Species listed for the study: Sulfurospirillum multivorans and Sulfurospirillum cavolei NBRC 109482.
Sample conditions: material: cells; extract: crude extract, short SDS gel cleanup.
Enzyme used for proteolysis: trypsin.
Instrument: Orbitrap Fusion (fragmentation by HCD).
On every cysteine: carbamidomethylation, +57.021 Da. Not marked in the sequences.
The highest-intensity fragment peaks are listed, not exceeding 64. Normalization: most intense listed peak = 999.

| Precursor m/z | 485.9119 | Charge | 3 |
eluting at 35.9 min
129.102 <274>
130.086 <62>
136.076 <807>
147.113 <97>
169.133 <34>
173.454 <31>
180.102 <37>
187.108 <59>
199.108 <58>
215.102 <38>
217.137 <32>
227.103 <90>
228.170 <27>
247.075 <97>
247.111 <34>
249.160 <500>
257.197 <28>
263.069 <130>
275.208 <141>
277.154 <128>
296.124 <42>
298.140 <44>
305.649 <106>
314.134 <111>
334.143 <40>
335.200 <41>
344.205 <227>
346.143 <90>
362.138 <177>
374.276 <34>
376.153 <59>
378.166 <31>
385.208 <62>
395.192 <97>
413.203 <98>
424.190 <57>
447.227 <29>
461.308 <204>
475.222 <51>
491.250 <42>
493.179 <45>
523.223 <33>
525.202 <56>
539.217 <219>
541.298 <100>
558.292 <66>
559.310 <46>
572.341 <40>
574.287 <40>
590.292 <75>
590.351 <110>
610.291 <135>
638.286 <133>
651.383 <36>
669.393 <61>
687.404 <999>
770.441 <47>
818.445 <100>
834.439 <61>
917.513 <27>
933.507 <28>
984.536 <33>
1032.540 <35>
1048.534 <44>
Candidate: YLM(ox)DVMPESVKK 98%
Mods: oxidation on M3
Monoisotopic mass: 1454.7149 Da
Mass error: -0.7 ppm
Intensity explained: 84%
Protein match: Pyruvate-ferredoxin/flavodoxin oxidoreductase (por, A0AA86AQI5)
Location: 312-323
Organism: Sulfurospirillum multivorans
Annotation: y1-H2O+ = 129.102, y1-NH3+ = 130.086, Imm-Y = 136.076, y1+ = 147.113, int(SV) = 187.108, int(PE-CO) = 199.108, int(DV) = 215.102, int(PE) = 227.103, int(VK) = 228.170, a2+ = 249.160, y2-H2O+ = 257.197, int(M(ox)D) = 263.069, y2+ = 275.208, b2+ = 277.154, int(PES-H2O) = 296.124, int(PES) = 314.134, y6-H2O++ = 335.200, y6++ = 344.205, int(DVM) = 346.143, int(M(ox)DV) = 362.138, y3+ = 374.276, int(LM(ox)D) = 376.153, int(PESV) = 413.203, b3+ = 424.190, y4+ = 461.308, b4-CH4SO+ = 475.222, int(M(ox)DVM) = 493.179, b4+ = 539.217, int(PESVK) = 541.298, y10-CH4SO++ = 558.292, y5-H2O+ = 572.341, b5-CH4SO+ = 574.287, y10++ = 590.292, y5+ = 590.351, a5+ = 610.291, b5+ = 638.286, y6-H2O+ = 669.393, y6+ = 687.404, y7+ = 818.445, y8+ = 917.513, y9+ = 1032.540